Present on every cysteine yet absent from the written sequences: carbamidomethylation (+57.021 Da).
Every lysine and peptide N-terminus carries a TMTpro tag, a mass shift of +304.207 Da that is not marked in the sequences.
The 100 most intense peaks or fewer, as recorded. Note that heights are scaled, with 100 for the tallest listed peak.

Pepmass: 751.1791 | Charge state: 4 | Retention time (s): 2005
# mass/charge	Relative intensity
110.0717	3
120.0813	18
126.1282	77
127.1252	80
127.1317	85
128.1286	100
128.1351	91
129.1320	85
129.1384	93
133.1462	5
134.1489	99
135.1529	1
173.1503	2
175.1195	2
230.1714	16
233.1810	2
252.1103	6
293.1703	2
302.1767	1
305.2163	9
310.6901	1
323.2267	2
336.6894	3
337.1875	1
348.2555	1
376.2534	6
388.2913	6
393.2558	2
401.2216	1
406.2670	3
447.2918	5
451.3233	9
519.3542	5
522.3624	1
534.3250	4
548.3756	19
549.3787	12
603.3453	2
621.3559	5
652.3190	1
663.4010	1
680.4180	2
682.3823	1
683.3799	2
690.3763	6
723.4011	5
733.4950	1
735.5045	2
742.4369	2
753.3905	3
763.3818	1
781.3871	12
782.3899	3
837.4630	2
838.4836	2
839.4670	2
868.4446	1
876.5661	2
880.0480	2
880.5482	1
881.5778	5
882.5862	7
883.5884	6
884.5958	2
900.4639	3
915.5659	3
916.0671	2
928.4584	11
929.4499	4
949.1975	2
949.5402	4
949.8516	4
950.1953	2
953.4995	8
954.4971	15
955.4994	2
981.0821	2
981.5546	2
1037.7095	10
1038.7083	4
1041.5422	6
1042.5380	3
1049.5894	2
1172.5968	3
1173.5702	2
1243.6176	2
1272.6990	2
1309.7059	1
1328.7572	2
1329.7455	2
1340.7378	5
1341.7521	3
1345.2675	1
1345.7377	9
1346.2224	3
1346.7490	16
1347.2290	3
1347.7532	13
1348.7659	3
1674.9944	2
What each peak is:
m/z 451.3233: y(1)
m/z 1037.7095: y(4)
m/z 519.3542: y(4)(2+)
m/z 735.5045: y(5)(2+)
m/z 880.0480: y(7)(2+)
m/z 915.5659: y(8)(2+)
m/z 981.0821: y(9)(2+)
m/z 376.2534: b(1)
m/z 447.2918: b(2)
m/z 534.3250: b(3)
m/z 621.3559: b(4)
m/z 781.3871: b(5)
m/z 928.4584: b(6)
m/z 1041.5422: b(7)
m/z 1172.5968: b(8)
m/z 1243.6176: b(9)
m/z 603.3453: b(4)-H2O
m/z 763.3818: b(5)-H2O
m/z 348.2555: a(1)
m/z 753.3905: a(5)
m/z 900.4639: a(6)
m/z 120.0813: immonium F
m/z 305.2163: intact tag
m/z 126.1282: reporter ion
m/z 127.1252: reporter ion
m/z 127.1317: reporter ion
m/z 128.1286: reporter ion
m/z 128.1351: reporter ion
m/z 129.1320: reporter ion
m/z 129.1384: reporter ion
m/z 133.1462: reporter ion
m/z 134.1489: reporter ion
m/z 135.1529: reporter ion
m/z 782.3899: b(5) isotope
m/z 880.5482: y(7)(2+) isotope
m/z 916.0671: y(8)(2+) isotope
m/z 1038.7083: y(4) isotope
m/z 1042.5380: b(7) isotope
Leading candidate: AASSCFLMACEKPGKK, 0.99
Monoisotopic mass: 3000.6705 Da
Precursor mass error: +5.6 ppm
Backbone bonds with an ion: 12 of 15
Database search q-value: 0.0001
From protein: Cytochrome c oxidase assembly factor 7 (Coa7, Q921H9)
Protein's organism: Mus musculus
Observed mass: 3000.687 Da

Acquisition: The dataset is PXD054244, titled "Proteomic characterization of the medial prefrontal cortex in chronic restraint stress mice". The material is from Mus musculus. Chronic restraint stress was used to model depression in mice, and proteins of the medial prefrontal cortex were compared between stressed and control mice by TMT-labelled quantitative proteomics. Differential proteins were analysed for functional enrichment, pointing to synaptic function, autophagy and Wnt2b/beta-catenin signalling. Enzymatic digestion was performed using trypsin. Instrument used: Orbitrap Fusion Lumos.